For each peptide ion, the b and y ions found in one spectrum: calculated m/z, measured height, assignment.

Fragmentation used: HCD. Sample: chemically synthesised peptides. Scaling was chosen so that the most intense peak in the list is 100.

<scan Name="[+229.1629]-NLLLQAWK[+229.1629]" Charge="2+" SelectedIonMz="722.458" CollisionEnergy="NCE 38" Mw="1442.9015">
<productMz>344.213 376.276 457.297 562.355 570.381 633.392 683.465 761.451 811.524 874.535 882.561 987.619 1068.640 1100.703</productMz>
<i>77 62 90 60 100 60 56 47 51 44 41 22 6 11</i>
<label>"b1" "y1" "b2" "y2" "b3" "y3" "b4" "y4" "b5" "y5" "b6" "y6" "b7" "y7"</label>
</scan>

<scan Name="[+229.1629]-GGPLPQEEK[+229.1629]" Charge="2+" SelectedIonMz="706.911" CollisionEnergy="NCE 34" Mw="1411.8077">
<productMz>287.192 344.213 376.276 430.240 441.266 505.318 554.350 563.819 634.361 762.419 779.461 859.472 908.504 972.556 1037.547 1069.609 1126.631</productMz>
<i>23 40 49 14 14 33 96 2 20 7 11 100 13 4 12 8 7</i>
<label>"b1" "b2" "y1" "y5(2+)" "b3" "y2" "b4" "y8(2+)" "y3" "y4" "b6" "y5" "b7" "y6" "b8" "y7" "y8"</label>
</scan>

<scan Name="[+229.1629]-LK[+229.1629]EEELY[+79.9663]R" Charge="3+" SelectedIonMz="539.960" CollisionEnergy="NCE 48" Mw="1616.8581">
<productMz>175.119 343.254 350.760 415.281 418.149 479.802 531.233 544.324 600.866 638.313 660.275 789.318 918.360</productMz>
<i>100 27 16 23 21 51 30 63 6 9 9 11 8</i>
<label>"y1" "b1" "b2(2+)" "b3(2+)" "y2" "b4(2+)" "y3" "b5(2+)" "b6(2+)" "y7(2+)" "y4" "y5" "y6"</label>
</scan>

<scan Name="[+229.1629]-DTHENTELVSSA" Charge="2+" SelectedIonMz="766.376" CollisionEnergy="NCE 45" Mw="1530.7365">
<productMz>177.087 345.197 446.245 464.222 528.743 583.304 712.346 826.389 927.437 1056.479</productMz>
<i>21 100 90 38 19 94 33 12 4 4</i>
<label>"y2" "b1" "b2" "b6(2+)" "b7(2+)" "b3" "b4" "b5" "b6" "b7"</label>
</scan>

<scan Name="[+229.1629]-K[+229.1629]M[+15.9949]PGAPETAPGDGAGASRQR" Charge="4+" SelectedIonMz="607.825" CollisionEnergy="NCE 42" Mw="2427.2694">
<productMz>175.119 294.218 303.178 309.178 337.688 367.735 373.207 401.718 444.772 459.231 480.291 487.742 536.268 546.311 571.787 587.428 593.339 622.311 643.863 674.369 679.381 686.832 735.358 770.877 802.428 847.914 917.455 959.575 974.476 1071.529</productMz>
<i>15 7 4 2 4 4 2 100 5 6 15 3 29 3 8 9 10 11 9 3 5 4 18 3 15 11 2 2 2 5</i>
<label>"y1" "b1(2+)" "y2" "y5(2+)" "y6(2+)" "b2(2+)" "y7(2+)" "y8(2+)" "b4(2+)" "y9(2+)" "b5(2+)" "y10(2+)" "y11(2+)" "y4" "y12(2+)" "b1" "b7(2+)" "y13(2+)" "b8(2+)" "y6" "b9(2+)" "y14(2+)" "y15(2+)" "y16(2+)" "y8" "y18(2+)" "y9" "b5" "y10" "y11"</label>
</scan>

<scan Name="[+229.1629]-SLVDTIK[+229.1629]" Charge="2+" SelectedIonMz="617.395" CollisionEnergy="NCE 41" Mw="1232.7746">
<productMz>317.202 376.276 430.286 489.360 529.355 590.407 644.382 705.434 745.429 804.503 858.513 917.587</productMz>
<i>100 100 79 28 36 67 97 29 34 15 10 7</i>
<label>"b1" "y1" "b2" "y2" "b3" "y3" "b4" "y4" "b5" "y5" "b6" "y6"</label>
</scan>

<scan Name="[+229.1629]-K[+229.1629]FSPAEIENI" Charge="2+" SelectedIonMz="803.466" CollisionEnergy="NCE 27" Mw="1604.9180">
<productMz>132.102 246.145 375.187 488.271 495.313 559.834 587.428 616.376 680.897 734.497 737.919 785.404 821.529 989.618 1118.661 1231.745 1360.788</productMz>
<i>2 11 4 2 5 40 4 46 100 4 86 5 8 2 6 6 5</i>
<label>"y1" "y2" "y3" "y4" "b5(2+)" "b6(2+)" "b1" "b7(2+)" "b8(2+)" "b2" "b9(2+)" "y7" "b3" "b5" "b6" "b7" "b8"</label>
</scan>

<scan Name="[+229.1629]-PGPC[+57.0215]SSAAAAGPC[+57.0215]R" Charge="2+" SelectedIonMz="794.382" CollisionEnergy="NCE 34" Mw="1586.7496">
<productMz>175.119 384.244 489.224 560.261 631.298 641.328 702.335 773.372 860.404 957.466 1028.503 1099.540 1156.562 1204.520 1261.541</productMz>
<i>100 50 16 14 16 14 19 45 17 20 38 43 35 19 32</i>
<label>"y1" "b2" "y4" "y5" "y6" "b4" "y7" "y8" "y9" "b8" "b9" "b10" "b11" "y12" "y13"</label>
</scan>